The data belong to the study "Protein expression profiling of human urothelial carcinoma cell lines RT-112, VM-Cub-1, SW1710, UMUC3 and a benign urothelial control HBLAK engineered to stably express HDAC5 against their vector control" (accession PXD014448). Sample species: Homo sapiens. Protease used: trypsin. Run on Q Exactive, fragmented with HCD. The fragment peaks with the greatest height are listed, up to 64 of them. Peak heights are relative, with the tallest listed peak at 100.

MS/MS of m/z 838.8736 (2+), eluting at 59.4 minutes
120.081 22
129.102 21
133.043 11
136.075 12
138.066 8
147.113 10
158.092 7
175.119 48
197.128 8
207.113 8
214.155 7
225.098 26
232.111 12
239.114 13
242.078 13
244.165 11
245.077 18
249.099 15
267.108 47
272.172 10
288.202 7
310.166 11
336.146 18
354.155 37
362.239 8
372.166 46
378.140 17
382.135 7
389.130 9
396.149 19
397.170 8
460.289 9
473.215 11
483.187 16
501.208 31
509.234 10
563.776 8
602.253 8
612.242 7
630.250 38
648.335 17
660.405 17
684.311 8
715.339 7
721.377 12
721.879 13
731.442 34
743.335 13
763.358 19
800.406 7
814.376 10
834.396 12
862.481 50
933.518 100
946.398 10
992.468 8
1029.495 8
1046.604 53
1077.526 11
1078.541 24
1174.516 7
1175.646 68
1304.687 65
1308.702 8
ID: AVQGM(+15.99)LDFDYVC(+57.02)SR, probability 90%
Calculated monoisotopic mass: 1675.7334 Da; Precursor mass error: -0.5 ppm; Bonds covered: 4 of 13; Precursor neutral mass: 1675.733 Da
Peak labels:
  120.081 F immonium
  133.043 C(cam) immonium
  136.075 Y immonium
  158.092 y1-NH3
  175.119 y1
  684.311 y5
  946.398 y7
  1174.516 y9